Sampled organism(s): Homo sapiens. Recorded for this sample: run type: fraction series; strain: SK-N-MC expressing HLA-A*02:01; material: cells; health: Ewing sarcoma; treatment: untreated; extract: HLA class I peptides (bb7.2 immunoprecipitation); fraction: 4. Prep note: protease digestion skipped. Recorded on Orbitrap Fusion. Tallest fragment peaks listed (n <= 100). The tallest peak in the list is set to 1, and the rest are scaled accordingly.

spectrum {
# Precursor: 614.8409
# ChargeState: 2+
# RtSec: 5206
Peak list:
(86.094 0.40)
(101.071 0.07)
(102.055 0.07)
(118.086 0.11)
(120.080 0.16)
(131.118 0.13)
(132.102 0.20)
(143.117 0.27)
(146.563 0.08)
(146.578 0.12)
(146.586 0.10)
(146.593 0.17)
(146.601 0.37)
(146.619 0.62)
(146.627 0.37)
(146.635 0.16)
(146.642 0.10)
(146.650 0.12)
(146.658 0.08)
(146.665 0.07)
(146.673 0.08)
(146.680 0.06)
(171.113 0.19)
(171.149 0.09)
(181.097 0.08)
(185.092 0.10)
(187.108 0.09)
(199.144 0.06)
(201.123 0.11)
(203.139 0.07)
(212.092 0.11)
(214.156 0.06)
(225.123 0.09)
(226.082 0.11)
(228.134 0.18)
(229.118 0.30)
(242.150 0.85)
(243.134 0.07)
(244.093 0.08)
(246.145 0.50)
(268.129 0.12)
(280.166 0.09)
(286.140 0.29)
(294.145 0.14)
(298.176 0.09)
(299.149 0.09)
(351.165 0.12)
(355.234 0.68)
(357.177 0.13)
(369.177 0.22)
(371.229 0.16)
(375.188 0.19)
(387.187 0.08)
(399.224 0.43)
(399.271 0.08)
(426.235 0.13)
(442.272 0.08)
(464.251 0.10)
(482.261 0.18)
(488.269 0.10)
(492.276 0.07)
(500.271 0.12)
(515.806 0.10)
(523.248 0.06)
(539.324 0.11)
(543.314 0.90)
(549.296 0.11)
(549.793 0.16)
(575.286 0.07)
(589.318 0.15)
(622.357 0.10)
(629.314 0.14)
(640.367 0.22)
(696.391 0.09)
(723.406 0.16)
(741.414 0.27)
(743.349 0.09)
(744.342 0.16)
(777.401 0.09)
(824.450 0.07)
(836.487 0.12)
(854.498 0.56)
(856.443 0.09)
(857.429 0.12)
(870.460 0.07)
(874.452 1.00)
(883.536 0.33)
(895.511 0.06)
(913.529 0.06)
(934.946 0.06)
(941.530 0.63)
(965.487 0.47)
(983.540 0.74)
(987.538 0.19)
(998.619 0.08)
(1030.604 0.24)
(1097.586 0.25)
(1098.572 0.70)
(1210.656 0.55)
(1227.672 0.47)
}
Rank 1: LQLPSTTIENI
Confidence in the match: good
PTMs: none; Chemical formula: C54H93N13O19; Calculated monoisotopic mass: 1227.6711 Da; Precursor error: -3.1 ppm; Matched intensity: 49%; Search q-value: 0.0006; Protein: Ubiquitin-associated protein 2 (UBAP2, Q5T6F2); Observed mass: 1227.667 Da
Assignments:
132.102	y(1)
246.145	y(2)
375.188	y(3)
488.269	y(4)
589.318	y(5)
777.401	y(7)
874.452	y(8)
987.538	y(9)
242.150	b(2)
355.234	b(3)
539.324	b(5)
640.367	b(6)
741.414	b(7)
854.498	b(8)
983.540	b(9)
1097.586	b(10)
228.134	y(2)-H2O
229.118	y(2)-NH3
357.177	y(3)-H2O
856.443	y(8)-H2O
857.429	y(8)-NH3
1098.572	y(10)-NH3
225.123	b(2)-NH3
622.357	b(6)-H2O
723.406	b(7)-H2O
836.487	b(8)-H2O
214.156	a(2)
185.092	internal-PS
226.082	internal-EN-H2O
243.134	internal-IE
244.093	internal-EN
268.129	internal-PST-H2O
280.166	internal-LPS-H2O
286.140	internal-PST
298.176	internal-LPS
387.187	internal-PSTT
399.224	internal-LPST
426.235	internal-QLPS
500.271	internal-PSTTI
629.314	internal-PSTTIE
101.071	imm(Q)
102.055	imm(E)